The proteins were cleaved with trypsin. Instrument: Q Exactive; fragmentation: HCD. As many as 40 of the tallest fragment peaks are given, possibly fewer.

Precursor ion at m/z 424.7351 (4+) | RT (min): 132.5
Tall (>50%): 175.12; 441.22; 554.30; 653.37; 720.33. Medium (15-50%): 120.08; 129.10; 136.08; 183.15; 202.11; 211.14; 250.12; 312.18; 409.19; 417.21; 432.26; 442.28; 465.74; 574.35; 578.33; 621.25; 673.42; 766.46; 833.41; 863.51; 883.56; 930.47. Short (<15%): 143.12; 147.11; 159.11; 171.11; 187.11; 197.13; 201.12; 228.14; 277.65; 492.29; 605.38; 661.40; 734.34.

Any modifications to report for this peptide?
No, nothing to report.

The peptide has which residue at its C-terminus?
R, arginine.

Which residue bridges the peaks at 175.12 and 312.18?
The interval measures 137.06 and matches histidine (H), residue mass 137.06.

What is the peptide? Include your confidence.
LGDDHPVVPLVLEHR (prob. 99%)

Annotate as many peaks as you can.
143.12 (a(2)), 171.11 (b(2)), 175.12 (y(1)), 183.15 (internal PL-CO), 197.13 (internal PV), 211.14 (internal PL), 277.65 (y(4)++), 312.18 (y(2)), 417.21 (b(8)++), 432.26 (y(7)++), 441.22 (y(3)), 465.74 (b(9)++), 554.30 (y(4)), 653.37 (y(5)), 734.34 (b(7)), 766.46 (y(6)), 833.41 (b(8)), 863.51 (y(7)), 930.47 (b(9))

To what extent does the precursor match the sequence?
The mass error is +0.5 ppm, as the calculated m/z is 424.7349.

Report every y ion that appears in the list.
y1, y2, y3, y4, y5, y6 and y7.

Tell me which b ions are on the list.
b2, b7, b8 and b9.

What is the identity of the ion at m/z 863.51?
The signal at m/z 863.51 is annotated y(7): the last 7 residues (PLVLEHR), charge 1+.